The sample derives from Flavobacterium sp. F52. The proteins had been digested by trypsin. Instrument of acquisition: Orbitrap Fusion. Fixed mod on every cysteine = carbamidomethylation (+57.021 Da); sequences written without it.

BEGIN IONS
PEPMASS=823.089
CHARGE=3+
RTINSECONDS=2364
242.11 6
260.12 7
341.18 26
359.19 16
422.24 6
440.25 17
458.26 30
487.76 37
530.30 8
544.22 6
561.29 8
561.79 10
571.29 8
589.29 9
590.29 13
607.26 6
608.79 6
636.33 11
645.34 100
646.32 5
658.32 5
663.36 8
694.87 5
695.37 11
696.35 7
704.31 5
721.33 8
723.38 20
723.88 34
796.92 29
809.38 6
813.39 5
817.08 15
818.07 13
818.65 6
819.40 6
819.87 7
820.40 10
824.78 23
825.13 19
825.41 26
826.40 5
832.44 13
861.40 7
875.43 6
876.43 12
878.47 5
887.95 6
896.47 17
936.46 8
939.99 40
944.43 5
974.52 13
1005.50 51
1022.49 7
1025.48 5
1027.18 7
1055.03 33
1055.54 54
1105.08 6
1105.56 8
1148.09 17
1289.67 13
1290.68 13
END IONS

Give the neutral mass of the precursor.
2466.245 Da, which is the difference m/z − 1.00728 multiplied by 3.

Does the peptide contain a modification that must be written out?
No modifications to list.

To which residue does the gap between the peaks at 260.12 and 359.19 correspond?
The gap is 99.07, which matches valine (V), residue mass 99.07.

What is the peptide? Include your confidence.
TASVVMSQAFGVPAFPVDTHIHR
Conf.: confident
Could also be: none

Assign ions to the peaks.
645.34  y11^2
1055.54  y19^2 isotope
1005.50  y18^2
939.99  y17^2
487.76  y8^2
723.88  y13^2 isotope
1055.03  y19^2
458.26  b5
796.92  y14^2
341.18  b4-H2O
723.38  y13^2
1148.09  y21^2
896.47  y16^2
440.25  b5-H2O
359.19  b4
817.08  parent-H2O^3
832.44  y15^2
1290.68  y11 isotope
974.52  y8
1289.67  y11
636.33  y11-H2O^2
561.79  y9^2 isotope
589.29  b6
561.29  y9^2
663.36  y5
571.29  b6-H2O
260.12  b3
1022.49  b10
887.95  y16-NH3^2
875.43  b9
242.11  b3-H2O
694.87  y12^2
658.32  b7-H2O

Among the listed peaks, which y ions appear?
y5, y8, y9, y11, y12, y13, y14, y15, y16, y17, y18, y19 and y21.

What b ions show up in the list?
b3, b4, b5, b6, b9 and b10.

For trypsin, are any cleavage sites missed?
Missed cleavages: none.

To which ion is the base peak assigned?
m/z 645.34 is identified as y11^2, representing the last 11 residues (PAFPVDTHIHR), charge 2+.